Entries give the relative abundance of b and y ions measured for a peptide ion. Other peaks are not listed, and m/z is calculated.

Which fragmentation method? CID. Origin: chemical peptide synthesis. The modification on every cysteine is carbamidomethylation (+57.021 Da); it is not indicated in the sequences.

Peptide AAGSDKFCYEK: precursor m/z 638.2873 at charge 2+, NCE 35
200.103:2 (b3)
276.155:5 (y2)
287.135:2 (b4)
339.166:1 (b7++)
373.663:1 (y5++)
402.162:9 (b5)
419.182:1 (b8++)
437.710:6 (y6++)
439.219:11 (y3)
495.223:4 (y7++)
500.713:1 (b9++)
530.257:7 (b6)
538.740:14 (y8++)
565.235:1 (b10++)
567.250:100 (y9++)
599.249:19 (y4)
602.769:53 (y10++)
677.325:9 (b7)
746.318:43 (y5)
837.356:11 (b8)
874.413:29 (y6)
989.440:17 (y7)
1000.419:14 (b9)
1076.472:6 (y8)
1129.462:26 (b10)
1133.493:22 (y9)
1204.530:1 (y10)

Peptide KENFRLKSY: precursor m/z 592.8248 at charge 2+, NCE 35
182.081:6 (y1)
258.145:4 (b2)
260.132:1 (b4++)
269.113:19 (y2)
338.182:2 (b5++)
372.188:3 (b3)
397.208:7 (y3)
407.235:2 (y6++)
458.772:100 (b7++)
464.256:7 (y7++)
502.288:43 (b8++)
510.292:10 (y4)
519.256:4 (b4)
528.777:30 (y8++)
666.393:12 (y5)
675.357:12 (b5)
788.441:37 (b6)
813.462:14 (y6)
916.536:23 (b7)
927.505:54 (y7)
1003.568:3 (b8)
1056.547:55 (y8)

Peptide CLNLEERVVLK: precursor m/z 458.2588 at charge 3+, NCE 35
147.113:3 (y1)
180.136:1 (y3++)
260.197:3 (y2)
274.122:11 (b2)
307.721:3 (y5++)
359.265:2 (y3)
372.242:47 (y6++)
388.165:5 (b3)
436.764:16 (y7++)
458.221:1 (b7++)
458.334:1 (y4)
493.306:23 (y8++)
501.249:2 (b4)
507.755:8 (b8++)
550.327:100 (y9++)
557.290:5 (b9++)
606.869:21 (y10++)
613.832:8 (b10++)
614.435:5 (y5)
630.292:7 (b5)
743.477:1 (y6)
759.334:1 (b6)
872.520:1 (y7)
915.435:1 (b7)
985.604:1 (y8)
1014.504:1 (b8)
1113.572:1 (b9)